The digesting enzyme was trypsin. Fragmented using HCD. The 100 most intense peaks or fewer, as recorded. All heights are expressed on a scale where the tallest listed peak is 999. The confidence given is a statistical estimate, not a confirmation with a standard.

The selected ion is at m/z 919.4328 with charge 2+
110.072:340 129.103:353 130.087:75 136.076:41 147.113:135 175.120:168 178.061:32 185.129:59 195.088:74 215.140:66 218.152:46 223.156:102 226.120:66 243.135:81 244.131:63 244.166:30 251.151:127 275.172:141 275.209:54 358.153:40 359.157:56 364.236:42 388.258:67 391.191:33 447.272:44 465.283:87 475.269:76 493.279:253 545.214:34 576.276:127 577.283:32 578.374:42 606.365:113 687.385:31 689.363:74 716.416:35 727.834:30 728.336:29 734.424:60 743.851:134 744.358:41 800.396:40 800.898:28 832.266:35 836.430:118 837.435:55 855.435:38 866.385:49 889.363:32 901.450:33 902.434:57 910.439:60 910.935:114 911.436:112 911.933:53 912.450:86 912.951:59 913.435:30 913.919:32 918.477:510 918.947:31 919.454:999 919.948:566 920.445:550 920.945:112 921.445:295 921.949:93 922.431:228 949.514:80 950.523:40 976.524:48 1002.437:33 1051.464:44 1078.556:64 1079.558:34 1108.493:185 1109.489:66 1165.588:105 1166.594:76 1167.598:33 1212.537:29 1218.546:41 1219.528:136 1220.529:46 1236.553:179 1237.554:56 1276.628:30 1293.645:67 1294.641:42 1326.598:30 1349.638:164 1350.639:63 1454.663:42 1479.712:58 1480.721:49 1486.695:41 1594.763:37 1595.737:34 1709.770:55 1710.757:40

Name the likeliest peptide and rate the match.
1) KDDGEQSEIFLGQSER [firm, 99%]

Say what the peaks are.
175.120 (y1) | 226.120 (b2-H2O) | 244.131 (b2) | 359.157 (b3) | 391.191 (y3) | 475.269 (y8^2) | 545.214 (b5) | 576.276 (y5) | 577.283 (y5 iso1) | 689.363 (y6) | 836.430 (y7) | 837.435 (y7 iso1) | 889.363 (b8) | 910.439 (precursor-H2O^2) | 910.935 (precursor-NH3^2) | 911.436 (precursor-NH3^2 iso1) | 911.933 (precursor-NH3^2 iso2) | 949.514 (y8) | 950.523 (y8 iso1) | 1002.437 (b9) | 1078.556 (y9) | 1079.558 (y9 iso1) | 1165.588 (y10) | 1166.594 (y10 iso1) | 1167.598 (y10 iso2) | 1276.628 (y11-NH3) | 1293.645 (y11) | 1294.641 (y11 iso1) | 1479.712 (y13) | 1480.721 (y13 iso1) | 1594.763 (y14) | 1709.770 (y15)